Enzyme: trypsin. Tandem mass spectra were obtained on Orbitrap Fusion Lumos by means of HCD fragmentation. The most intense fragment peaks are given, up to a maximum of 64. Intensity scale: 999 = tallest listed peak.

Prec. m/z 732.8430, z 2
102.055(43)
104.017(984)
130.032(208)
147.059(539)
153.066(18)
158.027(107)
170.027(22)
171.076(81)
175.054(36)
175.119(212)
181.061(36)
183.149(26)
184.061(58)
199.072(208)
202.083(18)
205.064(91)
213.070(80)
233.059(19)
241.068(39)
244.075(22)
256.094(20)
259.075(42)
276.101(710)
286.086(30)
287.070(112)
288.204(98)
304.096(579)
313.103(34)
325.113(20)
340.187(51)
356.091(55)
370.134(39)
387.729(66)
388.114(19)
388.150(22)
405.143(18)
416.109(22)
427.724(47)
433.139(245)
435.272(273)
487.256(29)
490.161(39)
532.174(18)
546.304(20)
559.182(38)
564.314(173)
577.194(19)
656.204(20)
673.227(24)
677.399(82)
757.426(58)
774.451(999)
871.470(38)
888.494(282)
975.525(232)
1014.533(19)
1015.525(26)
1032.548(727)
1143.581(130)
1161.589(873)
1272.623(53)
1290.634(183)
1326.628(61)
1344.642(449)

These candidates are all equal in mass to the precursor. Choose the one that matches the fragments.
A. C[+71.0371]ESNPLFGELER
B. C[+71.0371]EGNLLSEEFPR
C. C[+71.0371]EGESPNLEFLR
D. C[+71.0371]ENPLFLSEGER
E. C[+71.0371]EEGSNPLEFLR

C[+71.0371]EEGSNPLEFLR, choice E.

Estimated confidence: probable
Assignments:
y1 +R 175.119
y2 +L 288.204
y3 +F 435.272
y4 +E 564.314
y5 +L 677.399
y6 +P 774.451
y6++ 387.729
y7 +N 888.494
y8 +S 975.525
y9 +G 1032.548
y10 +E 1161.589
y11 +E 1290.634
b2 +C[+71.0371]E 304.096
b3 +E 433.139
b4 +G 490.161
b5 +S 577.194
y4-H2O 546.304
y6-NH3 757.426
y7-NH3 871.470
y9-H2O 1014.533
y9-NH3 1015.525
y10-H2O 1143.581
y11-H2O 1272.623
b2-H2O 286.086
b5-H2O 559.182
b6-H2O 673.227
a1 147.059
a2 276.101
a3 405.143
internal SN 202.083
internal PLE 340.187
internal PLEF 487.256
imm E 102.055